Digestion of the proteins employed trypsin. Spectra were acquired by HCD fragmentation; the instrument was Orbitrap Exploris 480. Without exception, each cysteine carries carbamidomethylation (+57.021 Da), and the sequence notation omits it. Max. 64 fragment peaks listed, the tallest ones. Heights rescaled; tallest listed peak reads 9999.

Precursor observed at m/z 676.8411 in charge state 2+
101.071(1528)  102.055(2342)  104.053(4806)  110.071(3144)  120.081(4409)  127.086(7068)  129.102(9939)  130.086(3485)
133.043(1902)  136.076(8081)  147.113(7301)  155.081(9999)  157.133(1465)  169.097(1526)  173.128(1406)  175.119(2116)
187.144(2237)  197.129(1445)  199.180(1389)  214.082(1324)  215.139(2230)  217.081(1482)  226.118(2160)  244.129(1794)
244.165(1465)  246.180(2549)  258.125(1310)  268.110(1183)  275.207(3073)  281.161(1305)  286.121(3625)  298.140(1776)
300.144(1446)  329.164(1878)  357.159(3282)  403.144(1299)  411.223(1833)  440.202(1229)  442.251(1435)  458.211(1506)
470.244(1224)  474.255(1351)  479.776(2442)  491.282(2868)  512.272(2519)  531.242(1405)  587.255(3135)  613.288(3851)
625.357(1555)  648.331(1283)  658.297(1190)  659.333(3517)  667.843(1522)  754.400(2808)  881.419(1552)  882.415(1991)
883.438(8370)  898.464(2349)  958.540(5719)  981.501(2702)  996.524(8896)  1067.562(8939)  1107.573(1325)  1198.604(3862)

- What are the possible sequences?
  1. GPMALEELTTYK (99%)

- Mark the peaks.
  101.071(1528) [?]  102.055(2342) [immonium E]  104.053(4806) [immonium M]  110.071(3144) [?]  120.081(4409) [?]  127.086(7068) [a2]  129.102(9939) [y1-H2O]  130.086(3485) [y1-NH3]
133.043(1902) [?]  136.076(8081) [immonium Y]  147.113(7301) [y1]  155.081(9999) [b2]  157.133(1465) [?]  169.097(1526) [?]  173.128(1406) [?]  175.119(2116) [?]
187.144(2237) [LT-CO internal]  197.129(1445) [LT-H2O internal]  199.180(1389) [?]  214.082(1324) [?]  215.139(2230) [LT internal]  217.081(1482) [?]  226.118(2160) [?]  244.129(1794) [?]
244.165(1465) [?]  246.180(2549) [?]  258.125(1310) [a3]  268.110(1183) [b3-H2O]  275.207(3073) [?]  281.161(1305) [?]  286.121(3625) [b3]  298.140(1776) [?]
300.144(1446) [?]  329.164(1878) [a4]  357.159(3282) [b4]  403.144(1299) [?]  411.223(1833) [y3]  440.202(1229) [?]  442.251(1435) [a5]  458.211(1506) [?]
470.244(1224) [b5]  474.255(1351) [?]  479.776(2442) [?]  491.282(2868) [?]  512.272(2519) [y4]  531.242(1405) [?]  587.255(3135) [?]  613.288(3851) [?]
625.357(1555) [y5]  648.331(1283) [y11 2+]  658.297(1190) [?]  659.333(3517) [?]  667.843(1522) [p-H2O 2+]  754.400(2808) [y6]  881.419(1552) [?]  882.415(1991) [?]
883.438(8370) [y7]  898.464(2349) [?]  958.540(5719) [?]  981.501(2702) [?]  996.524(8896) [y8]  1067.562(8939) [y9]  1107.573(1325) [?]  1198.604(3862) [y10]